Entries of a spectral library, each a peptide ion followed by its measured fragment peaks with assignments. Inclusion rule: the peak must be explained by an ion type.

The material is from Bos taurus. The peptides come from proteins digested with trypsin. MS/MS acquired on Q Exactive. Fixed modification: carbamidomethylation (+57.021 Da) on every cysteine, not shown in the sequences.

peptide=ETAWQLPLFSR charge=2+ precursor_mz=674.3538
120.081 55 immonium F
159.091 440 immonium W
175.119 101 y1
213.086 212 b2-18
258.123 120 int. AW
284.123 157 b3-18
315.145 63 int. WQ
470.203 115 b4-18
619.354 999 y5
732.437 496 y6
843.474 190 y7-17
860.496 592 y7
1046.577 207 y8
Confidence: almost certain, 99%

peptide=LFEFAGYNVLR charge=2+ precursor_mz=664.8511
120.081 999 immonium F
175.118 200 y1
233.164 656 a2
249.123 160 int. FE-28
261.159 341 b2
277.117 156 int. FE
721.397 638 y6
792.434 526 y7
939.501 546 y8
1068.543 553 y9
Confidence: almost certain, 99%